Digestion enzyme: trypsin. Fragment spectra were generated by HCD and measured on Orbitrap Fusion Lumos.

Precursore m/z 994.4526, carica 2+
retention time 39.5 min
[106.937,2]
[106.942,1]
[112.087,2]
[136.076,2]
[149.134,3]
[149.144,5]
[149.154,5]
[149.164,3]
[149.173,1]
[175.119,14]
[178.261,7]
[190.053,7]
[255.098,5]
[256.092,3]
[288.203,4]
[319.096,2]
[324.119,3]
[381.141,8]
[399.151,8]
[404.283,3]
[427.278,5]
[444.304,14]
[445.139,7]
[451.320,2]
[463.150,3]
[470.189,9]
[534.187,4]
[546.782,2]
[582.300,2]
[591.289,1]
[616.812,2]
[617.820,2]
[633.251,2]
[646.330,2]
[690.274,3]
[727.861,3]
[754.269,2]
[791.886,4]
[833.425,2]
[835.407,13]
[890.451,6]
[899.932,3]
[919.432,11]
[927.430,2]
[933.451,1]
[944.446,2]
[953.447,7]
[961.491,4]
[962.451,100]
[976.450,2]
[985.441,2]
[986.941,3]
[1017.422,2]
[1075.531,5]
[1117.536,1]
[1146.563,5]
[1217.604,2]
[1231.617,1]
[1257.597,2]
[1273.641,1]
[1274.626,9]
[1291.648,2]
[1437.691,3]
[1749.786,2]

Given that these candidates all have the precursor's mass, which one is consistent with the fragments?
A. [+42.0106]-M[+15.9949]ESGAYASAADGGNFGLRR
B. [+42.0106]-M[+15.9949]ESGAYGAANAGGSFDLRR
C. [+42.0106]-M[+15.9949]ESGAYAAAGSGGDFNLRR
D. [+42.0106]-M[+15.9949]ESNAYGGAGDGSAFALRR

[+42.0106]-M[+15.9949]ESGAYGAANAGGSFDLRR, candidate B.

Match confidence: very high
Annotation:
prec-CH4SO++	962.451
y3	444.304
y1	175.119
y17++	835.407
b5-CH4SO	470.189
y13-NH3	1274.626
b4-CH4SO	399.151
b4-H2O	445.139
b1	190.053
y8-NH3	890.451
y11-NH3	1146.563
y3-NH3	427.278
y10-NH3	1075.531
b2-CH4SO	255.098
y16++	791.886
b5	534.187
y9-NH3	961.491
b4	463.150
y18++	899.932
b7-CH4SO	690.274
y14++	727.861
y14-NH3	1437.691
y7-NH3	833.425
y13++	646.330
prec-H2O++	985.441
b6-CH4SO	633.251
b18-CH4SO	1749.786
b2	319.096
y12++	617.820
imm R-NH3	112.087
b11-CH4SO	1017.422
y11++	582.300
imm Y	136.076
y10++	546.782
b7	754.269
y12-NH3	1217.604
y13	1291.648
y13-H2O	1273.641